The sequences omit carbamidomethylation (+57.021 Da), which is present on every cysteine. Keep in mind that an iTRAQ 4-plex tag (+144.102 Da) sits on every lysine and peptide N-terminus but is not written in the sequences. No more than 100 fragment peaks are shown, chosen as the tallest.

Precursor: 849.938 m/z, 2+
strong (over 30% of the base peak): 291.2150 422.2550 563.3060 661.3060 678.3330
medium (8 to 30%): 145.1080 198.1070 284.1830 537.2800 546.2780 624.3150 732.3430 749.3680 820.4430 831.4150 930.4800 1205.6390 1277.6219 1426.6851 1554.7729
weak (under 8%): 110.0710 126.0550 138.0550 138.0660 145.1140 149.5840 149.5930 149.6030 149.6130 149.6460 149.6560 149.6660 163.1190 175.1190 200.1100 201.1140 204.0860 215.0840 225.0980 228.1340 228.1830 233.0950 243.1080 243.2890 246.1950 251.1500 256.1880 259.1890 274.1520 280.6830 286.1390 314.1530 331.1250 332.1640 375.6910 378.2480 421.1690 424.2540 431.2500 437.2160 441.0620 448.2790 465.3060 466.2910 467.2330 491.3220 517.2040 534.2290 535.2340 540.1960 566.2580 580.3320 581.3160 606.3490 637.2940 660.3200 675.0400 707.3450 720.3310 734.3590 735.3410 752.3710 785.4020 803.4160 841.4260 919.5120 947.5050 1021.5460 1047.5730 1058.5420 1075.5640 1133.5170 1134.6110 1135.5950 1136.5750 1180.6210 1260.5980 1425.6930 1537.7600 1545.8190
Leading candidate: RFDDAVVQSDMK
Probability: 99%
Competing matches: none
Formula: C67[13C]6H119N19[15N]2O23S
Monoisotopic mass: 1697.8650 Da
Backbone bonds with an ion: 9 of 11
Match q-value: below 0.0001
Protein match: Heat shock cognate 71 kDa protein (Hspa8, P63017)
Location: 77-88
Measured neutral mass: 1697.861 Da
Stretches of unproven order: R1-F2
Fragment ions: [(291.2150, "y1"), (422.2550, "y2"), (537.2800, "y3"), (624.3150, "y4"), (752.3710, "y5"), (1021.5460, "y8"), (1136.5750, "y9"), (448.2790, "b2"), (563.3060, "b3"), (678.3330, "b4"), (749.3680, "b5"), (947.5050, "b7"), (1075.5640, "b8"), (1277.6219, "b10"), (734.3590, "y5-H2O"), (735.3410, "y5-NH3"), (431.2500, "b2-NH3"), (546.2780, "b3-NH3"), (660.3200, "b4-H2O"), (661.3060, "b4-NH3"), (732.3430, "b5-NH3"), (831.4150, "b6-NH3"), (930.4800, "b7-NH3"), (1058.5420, "b8-NH3"), (1260.5980, "b10-NH3"), (919.5120, "a7"), (1047.5730, "a8"), (841.4260, "precursor-NH3^2"), (228.1340, "int VQ"), (286.1390, "int DAV"), (331.1250, "int QSD"), (145.1080, "tag ion")]

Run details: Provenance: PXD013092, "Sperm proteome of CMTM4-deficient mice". Source organism: Mus musculus. Conditions of this sample: material: sperm; itraq mix: Cmtm4 knockout and wild type. The protease used was trypsin. Instrument: Q Exactive.